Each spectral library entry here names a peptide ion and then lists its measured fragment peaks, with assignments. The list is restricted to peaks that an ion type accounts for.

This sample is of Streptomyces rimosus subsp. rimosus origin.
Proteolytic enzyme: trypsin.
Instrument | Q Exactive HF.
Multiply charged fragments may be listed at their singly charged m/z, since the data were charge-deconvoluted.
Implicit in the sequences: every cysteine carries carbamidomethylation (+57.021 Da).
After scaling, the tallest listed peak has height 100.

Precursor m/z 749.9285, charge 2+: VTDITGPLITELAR
173.129,16 a2;
175.120,31 y1;
183.114,14 b2-H2O;
201.124,35 b2;
298.141,30 b3-H2O;
316.152,40 b3;
330.168,11 int(TDI);
589.331,15 y5;
702.420,10 y6;
912.558,50 y8;
969.577,85 y9;
1070.624,100 y10;
1298.734,21 y12
Reliability: very strong, 99%

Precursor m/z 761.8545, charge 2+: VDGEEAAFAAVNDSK
120.081,8 imm F;
129.103,10 y1-H2O;
143.118,6 int(AV-CO);
147.113,7 y1;
159.077,8 int(GE-CO);
171.113,5 int(AV);
173.057,13 int(DG);
187.072,39 int(GE);
187.108,23 a2;
201.088,7 int(EA);
215.103,36 b2;
219.114,7 int(AF);
234.146,33 y2;
259.093,10 int(EE);
272.125,39 b3;
284.090,8 int(DGE-H2O);
290.151,22 int(AAF);
302.099,32 int(DGE);
316.114,27 int(GEE);
329.147,5 int(VND);
349.173,16 y3;
361.187,14 int(AAFA);
373.174,14 a4;
383.157,10 b4-H2O;
387.153,10 int(GEEA);
400.182,6 int(AVND);
401.169,19 b4;
431.142,22 int(DGEE);
446.189,8 y4-NH3;
463.216,70 y4;
562.284,46 y5;
601.251,8 b6;
633.322,63 y6;
704.360,80 y7;
851.427,100 y8;
922.464,84 y9;
993.502,68 y10;
1104.525,6 y11-H2O;
1122.541,44 y11;
1308.607,10 y13;
1423.629,8 y14
Reliability: very strong, 99%

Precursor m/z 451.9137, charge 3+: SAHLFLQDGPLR
101.072,40 imm Q;
110.072,62 imm H;
120.081,56 imm F;
158.093,15 y1-NH3;
175.120,100 y1;
268.167,13 int(GPL);
271.177,15 y2-NH3;
288.204,61 y2;
296.136,43 b3;
385.258,19 y3;
409.222,54 b4;
442.280,91 y4;
528.295,30 a5;
556.290,40 b5;
557.304,65 y5;
667.355,12 y6-H2O;
668.337,24 y6-NH3
Reliability: very strong, 99%